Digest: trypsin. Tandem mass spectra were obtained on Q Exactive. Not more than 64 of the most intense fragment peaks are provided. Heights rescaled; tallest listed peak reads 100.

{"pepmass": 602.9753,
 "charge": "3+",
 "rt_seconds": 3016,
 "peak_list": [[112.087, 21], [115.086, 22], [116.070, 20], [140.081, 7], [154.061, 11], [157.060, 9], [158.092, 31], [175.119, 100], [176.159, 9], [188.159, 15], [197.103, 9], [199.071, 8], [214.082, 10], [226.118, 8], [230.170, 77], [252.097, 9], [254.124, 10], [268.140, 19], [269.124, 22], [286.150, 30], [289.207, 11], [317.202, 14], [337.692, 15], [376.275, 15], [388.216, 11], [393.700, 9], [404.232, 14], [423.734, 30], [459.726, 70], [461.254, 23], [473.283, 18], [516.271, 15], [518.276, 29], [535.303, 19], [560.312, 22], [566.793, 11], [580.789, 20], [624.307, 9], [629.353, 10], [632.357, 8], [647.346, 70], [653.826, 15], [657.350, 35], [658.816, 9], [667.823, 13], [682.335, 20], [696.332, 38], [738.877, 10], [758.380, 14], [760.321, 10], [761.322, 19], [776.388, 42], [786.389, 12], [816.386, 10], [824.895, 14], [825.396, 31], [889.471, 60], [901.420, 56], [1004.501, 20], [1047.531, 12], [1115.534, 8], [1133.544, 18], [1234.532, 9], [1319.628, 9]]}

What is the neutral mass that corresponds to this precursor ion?
Result 1805.904 Da; calc: (m/z − 1.00728) × 3.

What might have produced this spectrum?
[TMT6plex]-SSGGREDLESSGLQR
Match confidence: 0.99

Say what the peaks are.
[(112.087, "Imm-R-NH3"), (158.092, "y1-NH3"), (175.119, "y1"), (230.170, "intact tag"), (286.150, "y2-NH3"), (289.207, "a1"), (317.202, "b1"), (337.692, "b5++"), (393.700, "b6-NH3++"), (404.232, "b2"), (459.726, "b7++"), (461.254, "b3"), (473.283, "y4"), (516.271, "b8++"), (518.276, "b4"), (560.312, "y5"), (580.789, "b9++"), (624.307, "b10++"), (647.346, "y6"), (657.350, "b5-NH3"), (658.816, "b11-H2O++"), (667.823, "b11++"), (696.332, "b12++"), (758.380, "y7-H2O"), (776.388, "y7"), (786.389, "b6-NH3"), (889.471, "y8"), (901.420, "b7-NH3"), (1004.501, "y9"), (1115.534, "y10-H2O"), (1133.544, "y10")]

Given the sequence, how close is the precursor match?
Against the calculated m/z of 602.9763, the error is -1.7 ppm.

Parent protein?
Jupiter microtubule associated homolog 1 (JPT1, Q9UK76), residues 70 to 84.